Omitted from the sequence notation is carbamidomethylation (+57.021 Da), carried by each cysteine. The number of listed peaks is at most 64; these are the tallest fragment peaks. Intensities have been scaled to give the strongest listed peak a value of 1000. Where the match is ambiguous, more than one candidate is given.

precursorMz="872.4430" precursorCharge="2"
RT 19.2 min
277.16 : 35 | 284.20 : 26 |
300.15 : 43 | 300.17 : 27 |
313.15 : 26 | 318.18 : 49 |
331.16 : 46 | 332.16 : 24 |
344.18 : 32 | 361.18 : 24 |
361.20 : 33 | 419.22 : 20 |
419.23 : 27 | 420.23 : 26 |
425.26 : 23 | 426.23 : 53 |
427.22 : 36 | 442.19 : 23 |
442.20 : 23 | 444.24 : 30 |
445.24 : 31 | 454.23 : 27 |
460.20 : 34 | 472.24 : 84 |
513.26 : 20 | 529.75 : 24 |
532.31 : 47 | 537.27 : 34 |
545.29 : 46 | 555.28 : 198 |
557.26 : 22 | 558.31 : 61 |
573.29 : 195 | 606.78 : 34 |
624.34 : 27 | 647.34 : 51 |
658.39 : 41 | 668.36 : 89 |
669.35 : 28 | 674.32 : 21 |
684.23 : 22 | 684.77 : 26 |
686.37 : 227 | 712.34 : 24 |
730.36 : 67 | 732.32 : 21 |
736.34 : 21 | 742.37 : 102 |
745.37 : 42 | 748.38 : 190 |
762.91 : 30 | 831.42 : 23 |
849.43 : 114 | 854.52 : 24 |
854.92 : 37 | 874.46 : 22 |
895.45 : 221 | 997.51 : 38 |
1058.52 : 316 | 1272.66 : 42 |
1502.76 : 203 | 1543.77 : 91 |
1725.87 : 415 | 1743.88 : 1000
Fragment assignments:
318.18	y3
419.23	y4
532.31	y5
647.34	y6
748.38	y7
895.45	y8
1058.52	y9
529.75	y9^2
1272.66	y11
344.18	b3
472.24	b4
573.29	b5
686.37	b6
849.43	b7
300.17	y3-H2O
730.36	y7-H2O
742.37	y13-H2O^2
454.23	b4-H2O
555.28	b5-H2O
668.36	b6-H2O
669.35	b6-NH3
831.42	b7-H2O
444.24	a4
545.29	a5
1743.88	p
277.16	internal LY
313.15	internal TQT-H2O
331.16	internal TQT
460.20	internal ETQT
Proposed peptides:
- IETQTLYFTDLTNGK (confidence 99%)
Error: -0.7 ppm
Share of listed intensity explained: 67%
Cleavages seen: 10 of 14
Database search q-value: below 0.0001
Source protein: Uncharacterized SVF1-like protein YLR225C (YLR225C, Q05948)
Residues: 65-79
Protein's organism: Saccharomyces cerevisiae
Neutral mass: 1742.871 Da
Order not fixed by the main ion series: I1-T3, N13-K15

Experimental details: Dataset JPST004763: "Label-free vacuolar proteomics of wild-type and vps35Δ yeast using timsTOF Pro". The sample was prepared from Saccharomyces cerevisiae. Sample conditions: strain: BY4741; material: isolated vacuoles; genotype: wild type; time: stationary phase. The sample was digested using trypsin. MS/MS acquired on timsTOF Pro.